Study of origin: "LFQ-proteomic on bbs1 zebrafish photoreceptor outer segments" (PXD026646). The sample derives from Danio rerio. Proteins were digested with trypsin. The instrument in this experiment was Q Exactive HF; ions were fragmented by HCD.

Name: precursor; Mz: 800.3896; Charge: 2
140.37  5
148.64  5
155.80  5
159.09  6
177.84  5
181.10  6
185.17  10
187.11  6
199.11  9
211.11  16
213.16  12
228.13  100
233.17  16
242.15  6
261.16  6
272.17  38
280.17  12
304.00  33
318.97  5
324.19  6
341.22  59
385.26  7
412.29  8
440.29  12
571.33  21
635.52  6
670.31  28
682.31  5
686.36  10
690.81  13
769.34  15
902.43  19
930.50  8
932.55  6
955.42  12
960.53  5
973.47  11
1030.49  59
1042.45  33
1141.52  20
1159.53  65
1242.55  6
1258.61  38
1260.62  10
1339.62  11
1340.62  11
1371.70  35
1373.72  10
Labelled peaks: y9 1042.45; y12(2+) 670.31; y10 1141.52; a2 233.17; y7 769.34; y8 955.42; y12 iso1 1340.62; y12 1339.62; imm W 159.09; b2 261.16; y11 1242.55; y6 682.31
Proposed peptide: FLPTVSWSGADEYK 99%
Modifications: none
Molecular formula: C75H106N16O23
Calculated mass: 1598.7617 Da
Intensity explained: 20%
Cleavages seen: 7 of 13
Organism: Danio rerio
Observed mass: 1598.765 Da
Order taken from the database: F1-L2, G9-K14